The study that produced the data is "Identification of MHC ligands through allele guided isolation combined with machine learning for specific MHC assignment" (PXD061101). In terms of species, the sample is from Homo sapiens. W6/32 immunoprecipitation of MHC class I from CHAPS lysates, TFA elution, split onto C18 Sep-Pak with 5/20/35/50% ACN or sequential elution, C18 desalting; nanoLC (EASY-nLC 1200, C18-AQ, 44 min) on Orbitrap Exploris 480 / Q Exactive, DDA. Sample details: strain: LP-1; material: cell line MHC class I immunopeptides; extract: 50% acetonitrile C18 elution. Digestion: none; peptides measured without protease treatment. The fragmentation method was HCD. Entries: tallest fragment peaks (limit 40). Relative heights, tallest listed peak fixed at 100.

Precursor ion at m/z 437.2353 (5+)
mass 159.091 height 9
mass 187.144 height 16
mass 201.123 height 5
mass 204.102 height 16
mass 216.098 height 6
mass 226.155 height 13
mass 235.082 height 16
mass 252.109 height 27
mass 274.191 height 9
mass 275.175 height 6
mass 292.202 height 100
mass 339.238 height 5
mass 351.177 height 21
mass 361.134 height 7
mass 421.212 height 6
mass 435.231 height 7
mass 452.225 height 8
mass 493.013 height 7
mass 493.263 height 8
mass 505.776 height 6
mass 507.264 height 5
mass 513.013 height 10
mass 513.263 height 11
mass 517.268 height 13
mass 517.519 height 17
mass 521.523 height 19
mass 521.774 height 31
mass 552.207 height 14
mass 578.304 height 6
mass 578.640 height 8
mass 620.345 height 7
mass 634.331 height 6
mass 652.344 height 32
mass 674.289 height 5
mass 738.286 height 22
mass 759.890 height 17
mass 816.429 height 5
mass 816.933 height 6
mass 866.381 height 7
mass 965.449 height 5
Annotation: {"y(4)": 552.21, "y(5)": 738.29, "y(6)": 866.38, "y(7)": 965.45, "y(10)^2+": 652.34, "y(10)^3+": 435.23, "y(12)^2+": 759.89, "y(13)^2+": 816.43, "y(14)^3+": 578.30, "b(3)": 351.18, "y(5)-CH4SO": 674.29, "y(5)-NH3^2+": 361.13, "y(10)-CH4SO^2+": 620.35, "internal PKI": 339.24, "internal NHVT": 452.23, "immonium W": 159.09, "y(14)^3+ isotope": 578.64, "y(13)^2+ isotope": 816.93}
Best candidate: VNHVTLSQPKIVKWDRDM[Oxidation], 99%
PTMs: oxidation on M18
Chemical formula: C96H156N28O28S
Precursor mass error: +1.7 ppm
Matched intensity: 35%
Cleavages seen: 9 of 17
From protein: Beta-2-microglobulin (B2M, P61769)
Protein's organism: Homo sapiens